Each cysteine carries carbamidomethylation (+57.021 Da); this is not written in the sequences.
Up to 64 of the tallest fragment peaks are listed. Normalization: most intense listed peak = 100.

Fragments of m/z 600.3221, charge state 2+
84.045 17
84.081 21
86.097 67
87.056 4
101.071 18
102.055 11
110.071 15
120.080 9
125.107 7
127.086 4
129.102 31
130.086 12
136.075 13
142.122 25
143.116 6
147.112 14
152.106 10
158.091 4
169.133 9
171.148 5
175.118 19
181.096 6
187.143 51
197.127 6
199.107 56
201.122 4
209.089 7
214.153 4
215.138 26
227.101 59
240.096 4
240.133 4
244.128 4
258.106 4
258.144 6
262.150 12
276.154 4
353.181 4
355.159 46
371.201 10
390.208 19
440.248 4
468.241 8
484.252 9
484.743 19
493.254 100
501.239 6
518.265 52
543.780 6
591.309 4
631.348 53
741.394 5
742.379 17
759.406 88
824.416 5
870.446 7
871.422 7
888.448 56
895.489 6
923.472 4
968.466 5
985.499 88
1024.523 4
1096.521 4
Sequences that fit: {"LTPEQIQQSR": "99%"}
Chemical formula: C50H86N16O18 | Calculated mass: 1198.6306 Da | Precursor mass error: -0.8 ppm | Intensity explained: 79% | Bonds covered: 9 of 9 | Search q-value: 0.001 | Source protein: Uncharacterized protein (PTTT1_LOCUS30459, A0A8J9X6A0) | Order not shown by the fragments: none
Explained peaks:
84.045 17 E-H2O immonium
84.081 21 unassigned
86.097 67 L/I immonium
87.056 4 unassigned
101.071 18 Q immonium
102.055 11 E immonium
110.071 15 unassigned
120.080 9 unassigned
125.107 7 unassigned
127.086 4 unassigned
129.102 31 unassigned
130.086 12 unassigned
136.075 13 unassigned
142.122 25 unassigned
143.116 6 unassigned
147.112 14 unassigned
152.106 10 unassigned
158.091 4 y1-NH3
169.133 9 unassigned
171.148 5 unassigned
175.118 19 y1
181.096 6 internal-TP-H2O
187.143 51 a2
197.127 6 b2-H2O
199.107 56 internal-TP
201.122 4 unassigned
209.089 7 internal-PE-H2O
214.153 4 unassigned
215.138 26 b2
227.101 59 internal-PE
240.096 4 internal-EQ-H2O
240.133 4 unassigned
244.128 4 unassigned
258.106 4 internal-EQ
258.144 6 unassigned
262.150 12 y2
276.154 4 unassigned
353.181 4 unassigned
355.159 46 internal-PEQ
371.201 10 y6-H2O++
390.208 19 y3
440.248 4 unassigned
468.241 8 internal-PEQI
484.252 9 y8-H2O++
484.743 19 y8-NH3++
493.254 100 y8++
501.239 6 y4-NH3
518.265 52 y4
543.780 6 y9++
591.309 4 p-H2O++
631.348 53 y5
741.394 5 y6-H2O
742.379 17 y6-NH3
759.406 88 y6
824.416 5 unassigned
870.446 7 unassigned
871.422 7 y7-NH3
888.448 56 y7
895.489 6 unassigned
923.472 4 unassigned
968.466 5 y8-NH3
985.499 88 y8
1024.523 4 unassigned
1096.521 4 unassigned

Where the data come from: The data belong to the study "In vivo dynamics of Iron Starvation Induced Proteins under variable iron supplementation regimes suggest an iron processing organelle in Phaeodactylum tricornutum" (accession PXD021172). In terms of species, the sample is from Phaeodactylum tricornutum. Experimental condition: material: cells. Digestion of the proteins employed trypsin. Instrument | Q Exactive Plus.